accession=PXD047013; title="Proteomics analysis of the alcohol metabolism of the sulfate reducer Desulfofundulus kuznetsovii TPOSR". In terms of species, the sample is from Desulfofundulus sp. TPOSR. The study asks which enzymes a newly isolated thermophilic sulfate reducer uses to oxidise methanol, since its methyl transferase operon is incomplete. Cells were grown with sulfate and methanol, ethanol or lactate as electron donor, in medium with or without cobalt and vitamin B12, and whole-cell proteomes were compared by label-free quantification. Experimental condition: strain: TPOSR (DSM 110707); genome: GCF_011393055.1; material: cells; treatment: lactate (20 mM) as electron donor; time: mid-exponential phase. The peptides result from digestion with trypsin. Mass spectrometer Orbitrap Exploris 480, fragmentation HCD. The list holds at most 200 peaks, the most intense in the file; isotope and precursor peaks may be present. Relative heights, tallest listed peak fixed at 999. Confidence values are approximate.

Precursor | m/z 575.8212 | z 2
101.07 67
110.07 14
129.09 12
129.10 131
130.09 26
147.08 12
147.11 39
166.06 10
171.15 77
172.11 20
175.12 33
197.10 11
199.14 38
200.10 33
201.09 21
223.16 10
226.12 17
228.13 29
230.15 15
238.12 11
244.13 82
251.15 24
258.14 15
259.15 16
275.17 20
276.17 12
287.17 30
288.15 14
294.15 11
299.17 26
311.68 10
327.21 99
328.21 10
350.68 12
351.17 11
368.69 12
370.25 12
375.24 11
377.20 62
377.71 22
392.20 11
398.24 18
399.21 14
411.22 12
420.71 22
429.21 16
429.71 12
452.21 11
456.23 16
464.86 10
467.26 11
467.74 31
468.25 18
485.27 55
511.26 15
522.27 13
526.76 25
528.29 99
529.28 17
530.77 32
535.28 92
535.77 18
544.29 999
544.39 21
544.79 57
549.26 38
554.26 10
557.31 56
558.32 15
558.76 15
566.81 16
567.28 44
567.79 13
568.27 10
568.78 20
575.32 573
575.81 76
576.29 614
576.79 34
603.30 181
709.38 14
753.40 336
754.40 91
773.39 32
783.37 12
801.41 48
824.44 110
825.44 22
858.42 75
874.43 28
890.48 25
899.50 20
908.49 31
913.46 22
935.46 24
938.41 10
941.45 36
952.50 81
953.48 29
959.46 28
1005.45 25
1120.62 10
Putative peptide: VVQAPQPQQR - very high, 98%
Chemical formula: C49H83N17O15 | Precursor mass error: +2.1 ppm | Share of listed intensity explained: 22% | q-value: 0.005 | Protein match: Protein translocase subunit SecA (secA, A0A1M6BYY3) | Termini: one end was not made by the enzyme
Peak identities: y1 at 175.12; y4 at 528.29; y6 at 753.40; y6^2 at 377.20; y7 at 824.44; y8 at 952.50; b2 at 199.14; b3 at 327.21; b4 at 398.24; y4-17 at 511.26; y6-17^2 at 368.69; y8-17 at 935.46; a2 at 171.15; a4 at 370.25; prec-18^2 at 566.81; internal VQA at 299.17; imm Q at 101.07; b3 13C at 328.21; y6^2 13C at 377.71; y6 13C at 754.40